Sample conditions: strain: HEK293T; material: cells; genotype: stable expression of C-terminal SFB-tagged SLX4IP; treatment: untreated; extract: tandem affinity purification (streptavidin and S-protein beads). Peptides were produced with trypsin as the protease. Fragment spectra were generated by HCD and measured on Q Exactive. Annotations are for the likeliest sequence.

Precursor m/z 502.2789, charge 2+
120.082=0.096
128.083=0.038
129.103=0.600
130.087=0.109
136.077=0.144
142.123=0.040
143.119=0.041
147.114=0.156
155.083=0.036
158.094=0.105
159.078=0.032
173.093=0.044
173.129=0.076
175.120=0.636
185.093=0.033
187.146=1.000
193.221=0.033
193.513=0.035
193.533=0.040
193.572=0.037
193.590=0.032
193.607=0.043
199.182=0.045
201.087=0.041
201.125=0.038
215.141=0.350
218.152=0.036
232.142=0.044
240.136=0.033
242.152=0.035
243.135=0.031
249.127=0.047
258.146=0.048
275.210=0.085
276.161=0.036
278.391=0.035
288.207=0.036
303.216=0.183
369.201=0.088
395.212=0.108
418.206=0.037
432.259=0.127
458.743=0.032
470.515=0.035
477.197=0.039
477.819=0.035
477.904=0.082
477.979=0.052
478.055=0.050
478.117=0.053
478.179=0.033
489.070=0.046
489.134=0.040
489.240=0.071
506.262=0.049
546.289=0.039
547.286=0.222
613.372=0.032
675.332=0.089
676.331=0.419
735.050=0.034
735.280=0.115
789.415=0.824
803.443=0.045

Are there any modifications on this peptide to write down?
No.

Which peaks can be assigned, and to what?
y1 at 175.120 | y2 at 303.216 | y3 at 432.259 | y4 at 547.286 | y5 at 676.331 | y6 at 789.415 | y6(2+) at 395.212 | b2 at 215.141 | y1-NH3 at 158.094 | a2 at 187.146 | internal EK-H2O at 240.136 | internal LE at 243.135 | internal EK at 258.146

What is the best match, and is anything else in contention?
{"TILEDEKR": "secure"}

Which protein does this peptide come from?
Low-density lipoprotein receptor (LDLR, P01130), residues 597 to 604.

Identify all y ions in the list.
y1, y2, y3, y4, y5 and y6.